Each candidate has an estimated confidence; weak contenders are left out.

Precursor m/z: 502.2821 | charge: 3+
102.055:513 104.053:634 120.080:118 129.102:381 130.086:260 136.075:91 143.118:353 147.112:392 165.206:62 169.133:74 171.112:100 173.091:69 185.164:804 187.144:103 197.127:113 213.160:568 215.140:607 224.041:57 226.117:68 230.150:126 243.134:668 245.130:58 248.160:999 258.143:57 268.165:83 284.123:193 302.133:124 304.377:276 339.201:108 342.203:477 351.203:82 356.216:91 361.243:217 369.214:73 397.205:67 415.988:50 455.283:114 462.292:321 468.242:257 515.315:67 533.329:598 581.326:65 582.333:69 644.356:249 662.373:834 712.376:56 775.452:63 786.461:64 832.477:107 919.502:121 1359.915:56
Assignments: 147.112 -> y1 +K, 248.160 -> y2 +T, 361.243 -> y3 +I, 462.292 -> y4 +T, 533.329 -> y5 +A, 662.373 -> y6 +E, 775.452 -> y7 +L, 832.477 -> y8 +G, 919.502 -> y9 +S, 213.160 -> b2 +VL, 342.203 -> b3 +E, 455.283 -> b4 +L, 129.102 -> y1-H2O, 130.086 -> y1-NH3, 230.150 -> y2-H2O, 515.315 -> y5-H2O, 644.356 -> y6-H2O, 712.376 -> b7-H2O, 185.164 -> a2, 143.118 -> internal-GL-CO, 171.112 -> internal-GL, 173.091 -> internal-AT, 187.144 -> internal-TI-CO, 197.127 -> internal-TI-H2O, 215.140 -> internal-TI, 243.134 -> internal-LE, 245.130 -> internal-LM, 258.143 -> internal-SGL, 284.123 -> internal-EAT-H2O, 302.133 -> internal-EAT, 356.216 -> internal-LEL, 102.055 -> E immonium, 104.053 -> M immonium
Rank 1: VLELMSGLEATITK 99%
Modifications: none | Formula: C66H117N15O22S | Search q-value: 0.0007 | From protein: WW domain-containing protein (PCOR1329_LOCUS79673, A0ABN9XTH4) | Observed mass: 1503.824 Da

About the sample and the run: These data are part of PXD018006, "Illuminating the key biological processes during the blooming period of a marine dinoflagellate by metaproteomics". The origin of the sample is Prorocentrum donghaiense. Conditions of this sample: material: cells (field phytoplankton); setting: coastal sea, dinoflagellate bloom area; extract: tryptic peptides, high-pH reversed-phase fraction. Enzymatic digestion was performed using trypsin. Mass spectrometer: Q Exactive HF. Fragmentation method: HCD.